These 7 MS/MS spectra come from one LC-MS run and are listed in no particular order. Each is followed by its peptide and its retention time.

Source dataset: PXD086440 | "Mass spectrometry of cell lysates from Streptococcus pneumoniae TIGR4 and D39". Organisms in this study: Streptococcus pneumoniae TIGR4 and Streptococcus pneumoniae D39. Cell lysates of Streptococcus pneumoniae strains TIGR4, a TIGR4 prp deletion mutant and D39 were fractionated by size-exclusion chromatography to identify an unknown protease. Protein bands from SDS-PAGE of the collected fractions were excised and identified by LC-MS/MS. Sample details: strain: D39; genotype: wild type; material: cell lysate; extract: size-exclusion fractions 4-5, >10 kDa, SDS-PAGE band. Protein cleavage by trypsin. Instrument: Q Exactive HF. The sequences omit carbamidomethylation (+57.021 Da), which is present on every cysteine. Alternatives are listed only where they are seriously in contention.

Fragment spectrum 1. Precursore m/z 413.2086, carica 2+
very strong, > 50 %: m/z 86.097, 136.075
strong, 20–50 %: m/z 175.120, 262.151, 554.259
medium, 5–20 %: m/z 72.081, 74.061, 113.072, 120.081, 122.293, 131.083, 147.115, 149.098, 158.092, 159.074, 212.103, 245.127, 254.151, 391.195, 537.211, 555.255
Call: GTIYESR - near certain
Labelled peaks:
ion	m/z
y1	175.12
y2	262.15
y3	391.20
y4	554.26
b2	159.07
y1-NH3	158.09
y2-NH3	245.13
b3-H2O	254.15
a2	131.08
imm T	74.06
imm L/I	86.10
imm Y	136.08
RT (min): 18.4

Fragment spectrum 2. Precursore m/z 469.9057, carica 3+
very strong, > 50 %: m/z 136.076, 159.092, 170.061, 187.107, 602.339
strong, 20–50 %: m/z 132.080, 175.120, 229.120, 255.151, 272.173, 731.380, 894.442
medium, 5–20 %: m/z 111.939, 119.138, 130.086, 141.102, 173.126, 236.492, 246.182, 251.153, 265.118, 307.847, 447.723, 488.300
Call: WIDVYENQGKR - near certain
Labelled peaks:
ion	m/z
y1	175.12
y4	488.30
y5	602.34
y6	731.38
y7	894.44
y7^2	447.72
a2	272.17
int ID	229.12
imm Y	136.08
imm W	159.09
RT (min): 53.5

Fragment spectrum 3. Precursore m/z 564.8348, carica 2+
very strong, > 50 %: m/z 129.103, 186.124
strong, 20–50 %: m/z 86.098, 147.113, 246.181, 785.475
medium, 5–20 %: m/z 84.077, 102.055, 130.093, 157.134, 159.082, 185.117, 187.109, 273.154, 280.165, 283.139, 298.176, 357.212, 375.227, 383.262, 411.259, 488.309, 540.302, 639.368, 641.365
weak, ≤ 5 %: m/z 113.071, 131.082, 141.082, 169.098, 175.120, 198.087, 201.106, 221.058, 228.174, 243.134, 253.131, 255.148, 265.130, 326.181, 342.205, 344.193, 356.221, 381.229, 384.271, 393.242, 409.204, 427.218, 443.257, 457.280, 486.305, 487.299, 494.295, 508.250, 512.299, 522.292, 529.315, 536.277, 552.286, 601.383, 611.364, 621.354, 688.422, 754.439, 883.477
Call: ASGKPSLIEVK - near certain
Labelled peaks:
ion	m/z
y1	147.11
y2	246.18
y3	375.23
y4	488.31
y5	601.38
y6	688.42
y7	785.48
y7^2	393.24
y10^2	529.32
b4	344.19
b7	641.37
b8	754.44
b9	883.48
y1-H2O	129.10
y3-H2O	357.21
b3-H2O	198.09
b4-H2O	326.18
a2	131.08
int SGK	273.15
int PSL-H2O	280.17
int PSL	298.18
int PSLI	411.26
int PSLIE	540.30
int PSLIEV	639.37
imm L/I	86.10
imm E	102.06
RT (min): 43.7

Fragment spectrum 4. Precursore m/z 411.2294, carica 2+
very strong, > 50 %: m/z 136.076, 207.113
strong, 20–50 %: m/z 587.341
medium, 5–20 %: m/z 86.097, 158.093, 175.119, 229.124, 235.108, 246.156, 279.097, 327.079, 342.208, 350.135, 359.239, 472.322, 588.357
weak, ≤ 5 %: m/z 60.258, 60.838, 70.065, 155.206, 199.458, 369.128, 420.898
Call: AYDLLAR - near certain
Labelled peaks:
ion	m/z
y1	175.12
y2	246.16
y3	359.24
y4	472.32
y5	587.34
b2	235.11
b3	350.14
y1-NH3	158.09
y3-NH3	342.21
a2	207.11
int YD	279.10
imm L/I	86.10
imm Y	136.08
RT (min): 53.1

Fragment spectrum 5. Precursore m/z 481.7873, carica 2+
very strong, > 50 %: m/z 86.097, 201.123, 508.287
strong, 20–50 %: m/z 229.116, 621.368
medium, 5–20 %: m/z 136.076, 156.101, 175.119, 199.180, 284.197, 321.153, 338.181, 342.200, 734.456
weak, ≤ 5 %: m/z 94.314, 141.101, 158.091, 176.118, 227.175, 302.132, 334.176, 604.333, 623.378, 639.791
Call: DIIIGIYR - near certain
Labelled peaks:
ion	m/z
y1	175.12
y2	338.18
y4	508.29
y5	621.37
y6	734.46
b2	229.12
b3	342.20
y1-NH3	158.09
y2-NH3	321.15
a2	201.12
int II-CO	199.18
int II	227.18
int IIG	284.20
int GIY	334.18
imm L/I	86.10
imm Y	136.08
RT (min): 66.7

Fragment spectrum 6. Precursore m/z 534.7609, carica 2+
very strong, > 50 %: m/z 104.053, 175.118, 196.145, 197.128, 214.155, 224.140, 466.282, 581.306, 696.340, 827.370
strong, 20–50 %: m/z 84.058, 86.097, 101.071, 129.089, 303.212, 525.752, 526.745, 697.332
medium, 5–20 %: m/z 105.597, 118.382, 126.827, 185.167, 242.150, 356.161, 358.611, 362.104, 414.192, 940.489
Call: QLMDDYKR - near certain
Labelled peaks:
ion	m/z
y1	175.12
y2	303.21
y3	466.28
y4	581.31
y5	696.34
y6	827.37
y6^2	414.19
b2	242.15
b2-H2O	224.14
b3-NH3	356.16
a1	101.07
a2	214.16
prec-H2O^2	525.75
int MDD	362.10
imm L/I	86.10
imm M	104.05
RT (min): 42.7

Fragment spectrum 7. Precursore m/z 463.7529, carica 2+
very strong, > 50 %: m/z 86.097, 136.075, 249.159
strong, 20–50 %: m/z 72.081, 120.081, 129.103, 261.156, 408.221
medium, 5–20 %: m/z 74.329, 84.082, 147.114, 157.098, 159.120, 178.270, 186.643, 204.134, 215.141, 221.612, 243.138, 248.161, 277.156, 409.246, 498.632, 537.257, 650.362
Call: LYLEFGGK - near certain
Labelled peaks:
ion	m/z
y1	147.11
y2	204.13
y3	261.16
y4	408.22
y5	537.26
y6	650.36
b2	277.16
y1-H2O	129.10
a2	249.16
imm K-NH3	84.08
imm L/I	86.10
imm F	120.08
imm Y	136.08
RT (min): 62.9